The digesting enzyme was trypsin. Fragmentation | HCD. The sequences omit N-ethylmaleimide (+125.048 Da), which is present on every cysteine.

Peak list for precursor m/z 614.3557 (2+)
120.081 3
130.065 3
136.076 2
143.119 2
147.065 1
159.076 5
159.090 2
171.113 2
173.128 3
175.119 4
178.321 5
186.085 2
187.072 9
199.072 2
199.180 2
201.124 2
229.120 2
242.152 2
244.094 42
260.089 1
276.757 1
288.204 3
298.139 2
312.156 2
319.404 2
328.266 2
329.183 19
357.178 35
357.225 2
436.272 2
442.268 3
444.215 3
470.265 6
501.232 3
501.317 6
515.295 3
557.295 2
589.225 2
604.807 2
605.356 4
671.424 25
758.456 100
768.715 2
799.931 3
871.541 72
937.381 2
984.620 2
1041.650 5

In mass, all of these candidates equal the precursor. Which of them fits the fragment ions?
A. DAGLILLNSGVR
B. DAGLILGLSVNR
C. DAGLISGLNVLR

Option: C; peptide: DAGLISGLNVLR. Ion types: b and y; matched: 10 for A, 10 for B and 14 for C.

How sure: 99%
Annotation: 758.456 y7, 871.541 y8, 244.094 b3, 357.178 b4, 671.424 y6, 329.183 a4, 187.072 b2, 470.265 b5, 501.317 y4, 1041.650 y10, 159.076 a2, 605.356 precursor-18(2+), 175.119 y1, 173.128 internal-IS-28, 442.268 a5, 288.204 y2, 242.152 internal-AGL, 984.620 y9, 436.272 y8(2+), 171.113 internal-GL, 557.295 b6, 143.119 internal-GL-28, 201.124 internal-IS